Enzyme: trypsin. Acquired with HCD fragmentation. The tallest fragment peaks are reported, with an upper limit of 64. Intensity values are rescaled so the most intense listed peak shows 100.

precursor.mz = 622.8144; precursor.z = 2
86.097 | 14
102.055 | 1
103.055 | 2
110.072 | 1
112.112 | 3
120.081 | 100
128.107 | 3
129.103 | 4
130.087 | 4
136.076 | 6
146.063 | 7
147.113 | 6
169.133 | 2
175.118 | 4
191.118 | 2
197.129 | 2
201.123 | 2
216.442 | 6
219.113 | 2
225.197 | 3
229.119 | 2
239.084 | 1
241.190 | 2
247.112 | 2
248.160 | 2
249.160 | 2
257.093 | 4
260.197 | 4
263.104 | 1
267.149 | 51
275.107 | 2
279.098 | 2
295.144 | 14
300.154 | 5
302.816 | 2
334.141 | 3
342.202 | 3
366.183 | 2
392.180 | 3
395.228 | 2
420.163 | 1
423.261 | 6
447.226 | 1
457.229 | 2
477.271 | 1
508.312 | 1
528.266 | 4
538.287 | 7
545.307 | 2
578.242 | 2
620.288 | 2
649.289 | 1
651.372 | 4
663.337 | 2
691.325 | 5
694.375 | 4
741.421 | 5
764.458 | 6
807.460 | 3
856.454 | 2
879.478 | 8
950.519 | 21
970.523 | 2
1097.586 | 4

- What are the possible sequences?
  - M[+15.9949]AFDLIDYLK, high, 95%

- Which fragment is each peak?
  y(1)+ 147.113; y(2)+ 260.197; y(3)+ 423.261; y(4)+ 538.287; y(5)+ 651.372; y(6)+ 764.458; y(7)+ 879.478; y(9)+ 1097.586; y(1)-H2O+ 129.103; y(1)-NH3+ 130.087; int AF-CO 191.118; int DL-CO 201.123; int AF 219.113; int DL 229.119; int FD 263.104; int DY 279.098; int AFD 334.141; int DLI 342.202; int IDY 392.180; int AFDL 447.226; int DLID 457.229; L/I immonium 86.097; F immonium 120.081; Y immonium 136.076

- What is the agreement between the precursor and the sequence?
  That is an error of -1.3 ppm, since the calculated m/z is 622.8152.